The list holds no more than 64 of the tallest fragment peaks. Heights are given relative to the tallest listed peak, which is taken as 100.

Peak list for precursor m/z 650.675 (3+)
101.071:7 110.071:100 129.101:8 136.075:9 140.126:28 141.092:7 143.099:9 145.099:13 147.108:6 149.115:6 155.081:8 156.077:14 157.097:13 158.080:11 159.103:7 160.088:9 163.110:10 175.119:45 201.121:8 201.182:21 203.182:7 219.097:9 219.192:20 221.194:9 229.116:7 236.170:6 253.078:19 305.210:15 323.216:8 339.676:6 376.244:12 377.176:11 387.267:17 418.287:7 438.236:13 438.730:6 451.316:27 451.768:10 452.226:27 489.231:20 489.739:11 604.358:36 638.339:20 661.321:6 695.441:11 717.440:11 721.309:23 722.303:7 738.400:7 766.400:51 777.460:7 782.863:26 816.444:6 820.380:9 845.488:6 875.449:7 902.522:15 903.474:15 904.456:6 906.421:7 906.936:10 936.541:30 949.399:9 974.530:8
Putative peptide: (+304.21)-AIDIQGVEVGTADSDR
Conf.: 0.99
Modified residues: an iTRAQ 8-plex tag on the N-terminus; Formula: C74[13C]7H136N23[15N]O31; Monoisotopic mass: 1949.0009 Da; Matched intensity: 20%; Bonds covered: 9 of 15; Protein: Dolichyl-diphosphooligosaccharide--protein glycosyltransferase subunit 2 (C7M84_014726, A0A3R7QH39); Protein's organism: Penaeus vannamei; Peptide ends: one end was not made by the enzyme
Assigned peaks: 101.071 imm. Q | 175.119 y1 | 305.210 cleaved tag | 376.244 b1 | 377.176 y3 | 604.358 b3 | 717.440 b4 | 721.309 y7 | 820.380 y8 | 845.488 b5 | 902.522 b6

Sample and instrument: Organism: Penaeus vannamei. Sample conditions: material: hepatopancreas; treatment: white spot syndrome virus infection; time: 12 h post infection. Cleaved with trypsin. MS used: Q Exactive HF.